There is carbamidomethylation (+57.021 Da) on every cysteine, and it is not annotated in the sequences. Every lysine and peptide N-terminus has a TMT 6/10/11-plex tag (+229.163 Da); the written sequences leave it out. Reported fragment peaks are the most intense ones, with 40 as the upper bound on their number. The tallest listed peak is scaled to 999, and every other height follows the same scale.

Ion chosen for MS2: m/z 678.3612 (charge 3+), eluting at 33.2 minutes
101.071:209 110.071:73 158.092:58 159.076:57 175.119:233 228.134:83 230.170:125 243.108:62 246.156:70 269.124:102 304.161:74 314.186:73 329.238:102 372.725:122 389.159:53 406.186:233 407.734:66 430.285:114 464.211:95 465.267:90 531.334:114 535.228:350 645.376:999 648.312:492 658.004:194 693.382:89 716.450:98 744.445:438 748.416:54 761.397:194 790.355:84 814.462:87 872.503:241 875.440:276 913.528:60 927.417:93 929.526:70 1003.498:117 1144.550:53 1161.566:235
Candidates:
1. VTTNVQGTQNLLECAR - 0.99
Elemental formula: C81[13C]4H146N25[15N]O29S
Mass error: +2.1 ppm
Share of listed intensity explained: 79%
Backbone bonds with an ion: 15 of 15
Protein match: dTDP-glucose 4,6-dehydratase (rfbB, A0ABX6NBG7)
Organism: Oceanidesulfovibrio marinus
Cleavage: one end was not made by the enzyme
Order taken from the database: none
Peak identities: 645.376: b4+, 648.312: y5+, 744.445: b5+, 535.228: y4+, 875.440: y7+, 872.503: b6+, 1161.566: y10+, 175.119: y1+, 406.186: y3+, 101.071: Imm-Q, 761.397: y6+, 230.170: whole tag, 1003.498: y8+, 531.334: b3+, 430.285: b2+, 329.238: b1+, 716.450: a5+, 228.134: int(VQ), 246.156: y2+, 929.526: b7+, 243.108: int(QN), 158.092: y1-NH3+, 159.076: int(GT), 1144.550: y10-NH3+, 389.159: y3-NH3+

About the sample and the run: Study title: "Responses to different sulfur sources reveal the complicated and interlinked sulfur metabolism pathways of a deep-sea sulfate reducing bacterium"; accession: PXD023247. Sample from Oceanidesulfovibrio marinus. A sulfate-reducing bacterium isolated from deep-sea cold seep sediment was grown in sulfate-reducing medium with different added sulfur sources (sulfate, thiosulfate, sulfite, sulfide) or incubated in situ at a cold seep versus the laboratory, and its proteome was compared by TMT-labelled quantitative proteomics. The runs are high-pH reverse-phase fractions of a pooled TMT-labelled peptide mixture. Sample details: run type: fraction series; strain: CS1; material: cells. Protein digestion was performed with trypsin. Recorded with HCD fragmentation (instrument: Q Exactive Plus).